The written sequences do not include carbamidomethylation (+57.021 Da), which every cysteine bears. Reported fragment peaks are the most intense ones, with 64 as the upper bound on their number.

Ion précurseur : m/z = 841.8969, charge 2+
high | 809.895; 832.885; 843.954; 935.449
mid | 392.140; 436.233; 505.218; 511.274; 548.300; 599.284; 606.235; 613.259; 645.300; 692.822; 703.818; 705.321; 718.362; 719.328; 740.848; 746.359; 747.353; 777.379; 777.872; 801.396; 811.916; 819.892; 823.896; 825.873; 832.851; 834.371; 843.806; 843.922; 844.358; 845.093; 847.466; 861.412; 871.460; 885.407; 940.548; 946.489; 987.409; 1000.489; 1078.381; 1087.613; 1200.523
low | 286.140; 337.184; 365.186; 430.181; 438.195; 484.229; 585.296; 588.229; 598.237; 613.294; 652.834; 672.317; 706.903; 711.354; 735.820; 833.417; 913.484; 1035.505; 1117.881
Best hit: EGLM(ox)TTVHSYTATQK
Posterior probability: 60%
Neutral mass: 1681.779 Da
Explained peaks:
ion	m/z
y5	548.30
y6	711.35
y8	935.45
y14(2+)	777.38
b8	885.41
p-CH4SO(2+)	809.90
p-H2O(2+)	832.89

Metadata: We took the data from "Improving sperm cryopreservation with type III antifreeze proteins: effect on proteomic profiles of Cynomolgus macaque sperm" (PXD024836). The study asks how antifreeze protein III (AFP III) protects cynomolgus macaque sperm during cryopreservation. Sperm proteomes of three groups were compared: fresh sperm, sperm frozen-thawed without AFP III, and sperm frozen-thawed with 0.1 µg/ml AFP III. Experimental condition: organism: Macaca fascicularis; material: sperm. Protein digestion was performed with trypsin. Run on timsTOF Pro.